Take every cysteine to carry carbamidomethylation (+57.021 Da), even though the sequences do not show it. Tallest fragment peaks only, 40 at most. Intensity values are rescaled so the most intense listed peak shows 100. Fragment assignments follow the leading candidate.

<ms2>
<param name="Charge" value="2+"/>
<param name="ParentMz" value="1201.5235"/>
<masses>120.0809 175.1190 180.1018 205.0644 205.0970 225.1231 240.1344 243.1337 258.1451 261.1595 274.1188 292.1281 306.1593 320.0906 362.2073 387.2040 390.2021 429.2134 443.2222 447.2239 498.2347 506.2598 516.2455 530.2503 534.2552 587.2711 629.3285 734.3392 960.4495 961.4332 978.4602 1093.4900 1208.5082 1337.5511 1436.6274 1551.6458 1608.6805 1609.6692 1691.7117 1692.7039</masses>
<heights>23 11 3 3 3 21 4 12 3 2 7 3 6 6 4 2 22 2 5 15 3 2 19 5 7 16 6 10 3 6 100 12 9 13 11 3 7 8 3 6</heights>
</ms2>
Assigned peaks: {"120.0809": "immonium F", "175.1190": "y1+", "205.0644": "int(M[Oxidation]G)", "205.0970": "int(FG)", "225.1231": "b2-H2O+", "240.1344": "int(GSL-H2O)", "243.1337": "b2+", "258.1451": "int(GSL)", "261.1595": "int(LF)", "274.1188": "int(FGS-H2O)", "292.1281": "int(FGS)", "306.1593": "y2+", "320.0906": "int(M[Oxidation]GD)", "362.2073": "a3+", "390.2021": "b3+", "429.2134": "b4-H2O+", "443.2222": "y3+", "447.2239": "b4+", "506.2598": "a5+", "516.2455": "b5-H2O+", "530.2503": "y4+", "534.2552": "b5+", "587.2711": "y5+", "629.3285": "b6-H2O+", "734.3392": "y6+", "960.4495": "y8-H2O+", "961.4332": "y8-NH3+", "978.4602": "y8+", "1093.4900": "y9+", "1208.5082": "y10+", "1337.5511": "y11+", "1436.6274": "y12+", "1551.6458": "y13+", "1608.6805": "y14+", "1691.7117": "y15-CH4SO+", "1692.7039": "y15-CH4SO+ isotope"}
Best match: [Acetyl]-SLFGSLM[Oxidation]GDVEDDPFFGSHMR - 99%
Modifications: acetylation on the N-terminus and oxidation on M7; Calculated monoisotopic mass: 2401.0355 Da; Precursor mass error: -1.3 ppm; Share of listed intensity explained: 96%; Cleavages seen: 17 of 20; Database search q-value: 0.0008; Residues the ladder does not order: S1-L2, L6-M7, P14-F15

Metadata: The study covers Spodoptera frugiperda and Trichoplusia ni. Recorded for this sample: strain: Sf21; material: cells; extract: tryptic peptides, high pH reversed-phase prefractionated; method: MaxQuant Andromeda peak list, HCD FTMS. Cleavage enzyme: trypsin. Fragment m/z values are singly charged equivalents where a charge could be assigned, and as recorded otherwise.